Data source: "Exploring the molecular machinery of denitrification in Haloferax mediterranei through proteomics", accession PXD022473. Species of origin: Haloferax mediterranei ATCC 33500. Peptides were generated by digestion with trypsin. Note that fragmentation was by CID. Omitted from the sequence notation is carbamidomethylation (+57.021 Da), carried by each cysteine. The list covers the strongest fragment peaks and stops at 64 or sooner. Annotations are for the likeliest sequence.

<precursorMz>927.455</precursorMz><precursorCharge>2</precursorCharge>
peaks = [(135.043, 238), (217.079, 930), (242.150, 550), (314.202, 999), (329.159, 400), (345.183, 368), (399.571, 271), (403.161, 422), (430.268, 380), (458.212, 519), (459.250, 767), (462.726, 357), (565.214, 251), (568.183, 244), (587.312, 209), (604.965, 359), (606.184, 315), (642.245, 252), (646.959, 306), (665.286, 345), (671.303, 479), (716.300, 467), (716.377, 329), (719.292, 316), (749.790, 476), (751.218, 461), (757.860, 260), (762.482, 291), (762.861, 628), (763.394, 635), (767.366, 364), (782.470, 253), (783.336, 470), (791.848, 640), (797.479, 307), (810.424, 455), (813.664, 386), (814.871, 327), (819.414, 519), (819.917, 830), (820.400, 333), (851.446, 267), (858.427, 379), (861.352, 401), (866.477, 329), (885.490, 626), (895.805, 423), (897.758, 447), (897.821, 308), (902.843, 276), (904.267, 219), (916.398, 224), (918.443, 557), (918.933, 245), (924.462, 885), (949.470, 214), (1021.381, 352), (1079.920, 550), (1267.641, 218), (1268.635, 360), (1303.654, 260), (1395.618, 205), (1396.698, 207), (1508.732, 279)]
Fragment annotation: 716.377 = y6; 924.462 = y8 +HA; 1267.641 = y11 +ELT; 1396.698 = y12 +E; 762.861 = y13++ +Q; 819.414 = y14++ +I; 217.079 = b2 +TD; 716.300 = b6; 1395.618 = b12; 1508.732 = b13 +L; 329.159 = y3-NH3; 810.424 = y14-H2O++; 918.443 = parent-H2O++; 918.933 = parent-NH3++; 819.917 = y14++ isotope
Proposed peptides: {"TDIQEELTHAEQLGNR": "99%"}
Theoretical neutral mass: 1852.8915 Da
Backbone bonds with an ion: 9 of 15
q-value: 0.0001
Taxon: Haloferax mediterranei
Stretches of unproven order: T1-D2, L7-T8, H9-A10, E11-Q12, G14-R16